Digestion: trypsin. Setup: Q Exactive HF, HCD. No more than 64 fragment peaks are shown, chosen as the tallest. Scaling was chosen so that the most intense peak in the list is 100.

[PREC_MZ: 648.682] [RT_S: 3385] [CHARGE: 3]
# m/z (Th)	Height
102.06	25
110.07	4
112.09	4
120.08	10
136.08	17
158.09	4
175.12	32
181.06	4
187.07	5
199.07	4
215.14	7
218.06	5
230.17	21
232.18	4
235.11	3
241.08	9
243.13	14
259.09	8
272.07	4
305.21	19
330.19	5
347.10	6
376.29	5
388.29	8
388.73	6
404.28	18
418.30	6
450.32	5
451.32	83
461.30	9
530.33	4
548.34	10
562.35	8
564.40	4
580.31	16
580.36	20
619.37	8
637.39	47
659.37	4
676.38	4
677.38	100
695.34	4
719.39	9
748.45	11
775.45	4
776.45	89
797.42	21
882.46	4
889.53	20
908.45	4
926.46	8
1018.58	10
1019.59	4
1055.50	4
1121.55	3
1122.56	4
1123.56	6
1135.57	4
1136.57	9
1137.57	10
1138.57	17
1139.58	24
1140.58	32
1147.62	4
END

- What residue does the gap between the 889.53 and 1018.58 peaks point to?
  That is a gap of 129.05, so it matches glutamate (E) (residue mass 129.04).

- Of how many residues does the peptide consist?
  Its length is 12 residues.

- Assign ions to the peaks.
  - 451.32: y(1)
- 580.36: y(2)
- 637.39: y(3)
- 797.42: y(4)
- 926.46: y(5)
- 1055.50: y(6)
- 404.28: b(1)
- 461.30: b(2)
- 548.34: b(3)
- 677.38: b(4)
- 776.45: b(5)
- 889.53: b(6)
- 1018.58: b(7)
- 1147.62: b(8)
- 562.35: y(2)-18
- 619.37: y(3)-18
- 908.45: y(5)-18
- 530.33: b(3)-18
- 659.37: b(4)-18
- 376.29: a(1)
- 748.45: a(5)
- 187.07: int GE
- 215.14: int LE-28
- 218.06: int C(+57.02)G
- 241.08: int EE-18
- 243.13: int LE
- 259.09: int EE
- 347.10: int EC(+57.02)G
- 102.06: immonium E
- 305.21: whole tag

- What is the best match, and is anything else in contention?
  1. (+304.21)-VGSEVLEEC(+57.02)GEK(+304.21) (near certain, 99%)

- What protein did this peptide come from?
  Aspartate--tRNA ligase 1, cytoplasmic (At4g26870, Q8H104), residues 2 to 13 (shared; other genes: 2).